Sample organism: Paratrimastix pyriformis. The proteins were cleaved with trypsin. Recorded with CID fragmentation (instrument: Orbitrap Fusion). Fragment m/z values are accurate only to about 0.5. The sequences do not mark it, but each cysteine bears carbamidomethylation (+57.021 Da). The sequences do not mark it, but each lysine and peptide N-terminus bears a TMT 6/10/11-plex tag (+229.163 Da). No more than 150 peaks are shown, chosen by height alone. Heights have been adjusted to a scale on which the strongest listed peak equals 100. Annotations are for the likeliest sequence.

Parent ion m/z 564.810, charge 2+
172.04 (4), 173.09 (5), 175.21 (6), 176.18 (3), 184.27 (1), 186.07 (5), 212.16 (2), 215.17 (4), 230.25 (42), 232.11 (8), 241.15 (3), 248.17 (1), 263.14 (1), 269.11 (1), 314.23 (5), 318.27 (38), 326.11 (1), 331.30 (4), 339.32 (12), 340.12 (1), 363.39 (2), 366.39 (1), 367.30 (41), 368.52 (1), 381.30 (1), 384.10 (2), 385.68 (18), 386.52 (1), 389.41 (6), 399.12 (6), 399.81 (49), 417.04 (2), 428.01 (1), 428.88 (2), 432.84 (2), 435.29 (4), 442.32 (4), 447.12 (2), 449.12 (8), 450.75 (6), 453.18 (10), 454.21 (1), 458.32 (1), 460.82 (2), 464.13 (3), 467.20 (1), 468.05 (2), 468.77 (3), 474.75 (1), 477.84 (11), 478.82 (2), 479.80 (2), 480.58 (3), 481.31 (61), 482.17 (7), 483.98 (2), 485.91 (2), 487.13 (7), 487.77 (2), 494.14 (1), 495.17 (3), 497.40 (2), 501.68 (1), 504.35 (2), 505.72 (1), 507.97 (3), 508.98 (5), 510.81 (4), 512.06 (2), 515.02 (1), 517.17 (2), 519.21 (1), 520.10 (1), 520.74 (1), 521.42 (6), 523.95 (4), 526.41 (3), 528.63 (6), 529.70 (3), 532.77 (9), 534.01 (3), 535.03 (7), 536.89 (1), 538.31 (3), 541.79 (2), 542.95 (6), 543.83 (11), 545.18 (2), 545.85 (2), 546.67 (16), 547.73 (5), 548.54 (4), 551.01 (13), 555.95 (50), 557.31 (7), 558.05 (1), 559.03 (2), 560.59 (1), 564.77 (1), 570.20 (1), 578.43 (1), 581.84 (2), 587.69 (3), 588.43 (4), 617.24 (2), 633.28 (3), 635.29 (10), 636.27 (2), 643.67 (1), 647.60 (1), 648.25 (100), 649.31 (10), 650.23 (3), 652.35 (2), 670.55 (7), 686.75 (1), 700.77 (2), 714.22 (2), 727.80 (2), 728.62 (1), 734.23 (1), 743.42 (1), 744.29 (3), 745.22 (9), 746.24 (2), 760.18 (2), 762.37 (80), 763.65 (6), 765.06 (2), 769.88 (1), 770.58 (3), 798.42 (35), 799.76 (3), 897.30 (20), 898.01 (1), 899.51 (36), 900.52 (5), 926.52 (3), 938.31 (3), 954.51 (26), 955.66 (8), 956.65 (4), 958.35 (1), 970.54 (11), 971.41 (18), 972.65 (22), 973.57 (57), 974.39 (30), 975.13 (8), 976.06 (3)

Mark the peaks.
175.21: y1+, 232.11: y2+, 318.27: b4++, 331.30: y3+, 339.32: a1+, 367.30: b1+, 399.81: b5++, 453.18: a2+, 464.13: b2-NH3+, 477.84: b7++, 481.31: b2+, 482.17: b2+ isotope, 551.01: y5+, 555.95: precursor-H2O++, 617.24: b4-H2O+, 635.29: b4+, 636.27: b4+ isotope, 648.25: y6+, 649.31: y6+ isotope, 745.22: y7-NH3+, 746.24: y7-NH3+ isotope, 762.37: y7+, 798.42: b5+, 897.30: b6+, 954.51: b7+, 955.66: b7+ isotope

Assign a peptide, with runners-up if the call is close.
HNPGYVGR, 99%

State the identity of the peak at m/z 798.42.
That's b5+ at m/z 798.42, in other words the first 5 residues (HNPGY), charge 1+.

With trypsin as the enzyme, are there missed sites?
No.